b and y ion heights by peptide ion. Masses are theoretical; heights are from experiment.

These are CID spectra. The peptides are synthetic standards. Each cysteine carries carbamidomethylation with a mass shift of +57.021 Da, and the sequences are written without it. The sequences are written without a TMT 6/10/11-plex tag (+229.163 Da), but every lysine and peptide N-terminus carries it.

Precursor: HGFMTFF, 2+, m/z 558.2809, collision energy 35
313.155=50 y(2)
351.683=19 b(4)²⁺
367.229=6 b(1)
402.207=78 b(5)²⁺
414.202=6 y(3)
424.251=6 b(2)
475.741=44 b(6)²⁺
545.243=6 y(4)
571.319=28 b(3)
702.359=69 b(4)
803.407=100 b(5)
950.476=16 b(6)

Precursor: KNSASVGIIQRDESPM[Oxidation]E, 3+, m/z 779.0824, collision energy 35
392.149=18 y(3)
430.274=9 b(4)²⁺
473.790=14 b(5)²⁺
479.181=9 y(4)
523.324=18 b(6)²⁺
551.835=23 b(7)²⁺
587.428=5 b(1)
608.223=32 y(5)
664.919=18 b(9)²⁺
728.948=23 b(10)²⁺
738.854=9 y(13)²⁺
806.999=9 b(11)²⁺
864.512=27 b(12)²⁺
879.351=5 y(7)
929.033=55 b(13)²⁺
946.572=5 b(5)
972.549=100 b(14)²⁺
1007.410=9 y(8)
1045.641=5 b(6)
1120.494=9 y(9)
1290.599=5 y(11)

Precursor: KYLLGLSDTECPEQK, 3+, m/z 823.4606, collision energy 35
294.218=2 b(1)²⁺
365.718=11 y(4)²⁺
376.276=20 y(1)
432.291=12 b(3)²⁺
445.734=14 y(5)²⁺
488.833=16 b(4)²⁺
504.334=16 y(2)
517.344=26 b(5)²⁺
560.779=7 y(7)²⁺
573.886=30 b(6)²⁺
587.428=4 b(1)
617.402=20 b(7)²⁺
618.292=4 y(8)²⁺
633.377=8 y(3)
661.808=5 y(9)²⁺
674.916=100 b(8)²⁺
718.350=1 y(10)²⁺
725.440=27 b(9)²⁺
730.430=98 y(4)
746.861=2 y(11)²⁺
750.491=3 b(2)
789.961=86 b(10)²⁺
803.403=3 y(12)²⁺
863.576=4 b(3)
869.976=48 b(11)²⁺
890.460=34 y(5)
918.503=2 b(12)²⁺
976.660=5 b(4)
983.024=14 b(13)²⁺
1019.503=12 y(6)
1033.681=5 b(5)
1047.053=13 b(14)²⁺
1120.551=26 y(7)
1146.765=6 b(6)
1233.797=3 b(7)
1235.578=7 y(8)
1322.610=9 y(9)
1348.824=5 b(8)
1449.872=2 b(9)
1492.715=5 y(11)
1578.914=7 b(10)
1605.799=2 y(12)
1738.945=3 b(11)

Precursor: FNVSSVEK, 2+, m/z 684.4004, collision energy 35
376.276=64 y(1)
377.239=42 b(1)
389.729=1 y(5)²⁺
491.282=74 b(2)
505.318=43 y(2)
590.350=57 b(3)
604.387=19 y(3)
677.382=20 b(4)
691.419=16 y(4)
764.414=22 b(5)
778.451=100 y(5)
863.482=19 b(6)
877.519=34 y(6)
991.562=66 y(7)
992.525=78 b(7)